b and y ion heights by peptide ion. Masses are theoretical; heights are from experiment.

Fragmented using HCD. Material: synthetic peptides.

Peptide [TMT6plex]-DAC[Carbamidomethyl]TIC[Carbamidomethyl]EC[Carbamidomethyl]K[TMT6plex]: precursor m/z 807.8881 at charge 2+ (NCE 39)
345.197 100 b1
376.276 37 y1
416.234 40 b2
536.306 54 y2
576.265 49 b3
665.349 27 y3
677.313 69 b4
790.397 36 b5
825.380 62 y4
938.464 22 y5
950.427 19 b6
1039.511 16 y6
1079.470 16 b7
1199.542 9 y7
1239.500 4 b8
1270.579 14 y8

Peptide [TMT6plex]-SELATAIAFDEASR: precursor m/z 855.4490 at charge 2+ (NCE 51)
175.119 56 y1
262.151 12 y2
317.202 50 b1
333.188 24 y3
446.245 100 b2
462.231 36 y4
559.329 48 b3
577.258 3 y5
630.366 40 b4
724.326 1 y6
731.414 27 b5
795.363 3 y7
802.451 16 b6
908.447 1 y8
915.535 3 b7

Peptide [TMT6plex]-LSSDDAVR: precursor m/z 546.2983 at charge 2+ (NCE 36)
175.119 69 y1
274.187 2 y2
343.254 17 b1
345.224 79 y3
430.286 7 b2
460.251 43 y4
517.318 2 b3
632.345 33 b4
662.310 2 y6
747.372 100 b5
749.342 23 y7
818.409 56 b6
917.478 20 b7

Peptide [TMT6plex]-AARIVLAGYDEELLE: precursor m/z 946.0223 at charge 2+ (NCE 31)
148.060 4 y1
261.145 12 y2
301.207 1 b1
374.229 1 y3
462.813 2 b7++
491.324 1 b8++
528.346 1 b3
572.856 3 b9++
630.369 34 b10++
694.890 18 b11++
740.498 3 b5
759.412 100 b12++
815.954 65 b13++
853.582 3 b6
872.496 19 b14++
924.619 3 b7
1144.704 1 b9
1259.731 2 b10
1388.774 1 b11
1517.816 3 b12

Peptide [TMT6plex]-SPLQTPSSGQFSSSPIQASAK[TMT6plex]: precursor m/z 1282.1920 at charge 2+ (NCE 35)
317.202 60 b1
376.276 100 y1
447.313 20 y2
527.339 30 b3
534.345 40 y3
605.382 50 y4
655.398 90 b4
733.441 50 y5
756.445 90 b5
904.473 10 y16++
943.577 90 y7
1027.562 20 b8
1030.609 30 y8
1117.641 30 y9
1124.095 10 y20++
1204.673 30 y10
1212.642 20 b10
1351.742 20 y11
1533.775 10 b13
1536.822 10 y13
1620.807 20 b14
1807.939 50 y16

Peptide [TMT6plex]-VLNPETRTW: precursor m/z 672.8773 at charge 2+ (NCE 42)
205.097 11 y1
306.145 16 y2
329.239 61 b1
442.323 40 b2
462.246 6 y3
520.309 6 b7++
556.366 100 b3
563.294 43 y4
570.832 2 b8++
653.418 6 b4
692.336 3 y5
782.461 23 b5
789.389 26 y6
883.509 7 b6
903.432 13 y7
1016.516 22 y8